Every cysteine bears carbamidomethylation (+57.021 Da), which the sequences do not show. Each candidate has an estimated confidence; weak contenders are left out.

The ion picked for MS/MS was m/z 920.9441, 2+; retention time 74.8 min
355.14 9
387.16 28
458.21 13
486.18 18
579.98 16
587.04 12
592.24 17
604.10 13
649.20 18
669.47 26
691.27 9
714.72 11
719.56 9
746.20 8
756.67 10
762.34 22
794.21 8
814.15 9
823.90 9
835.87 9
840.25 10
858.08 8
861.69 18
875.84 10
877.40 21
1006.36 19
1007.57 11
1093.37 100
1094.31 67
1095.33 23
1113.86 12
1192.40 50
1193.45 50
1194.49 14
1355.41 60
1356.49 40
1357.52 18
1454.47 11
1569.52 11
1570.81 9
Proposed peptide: TGIDVYVSEDAVSCVAR (prob. 0.99)
Elemental formula: C77H125N21O29S | Monoisotopic mass: 1839.8673 Da | Share of listed intensity explained: 60% | Bond coverage: 10 of 16 | From protein: Cell shape-determining protein MreB (mreB, D6GR72) | Species: Filifactor alocis | Measured neutral mass: 1839.874 Da | Order taken from the database: T1-I3, S13-R17
Fragment ions: 387.16 = b4, 458.21 = a5, 486.18 = b5, 592.24 = y5, 649.20 = b6, 691.27 = y6, 762.34 = y7, 877.40 = y8, 1006.36 = y9, 1093.37 = y10, 1094.31 = y10 M+1, 1192.40 = y11, 1355.41 = y12, 1356.49 = y12 M+1, 1454.47 = y13, 1569.52 = y14

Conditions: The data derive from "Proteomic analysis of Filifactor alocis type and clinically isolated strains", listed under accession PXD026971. Sample organism: Filifactor alocis. Recorded for this sample: material: cells; medium: fastidious anaerobe agar; time: 3 days; extract: tryptic digest (PreOmics iST). Proteins were subjected to digestion with trypsin. Mass spectrometer: Orbitrap Fusion. Fragmentation method: HCD. Fragment m/z values are accurate only to about 0.5.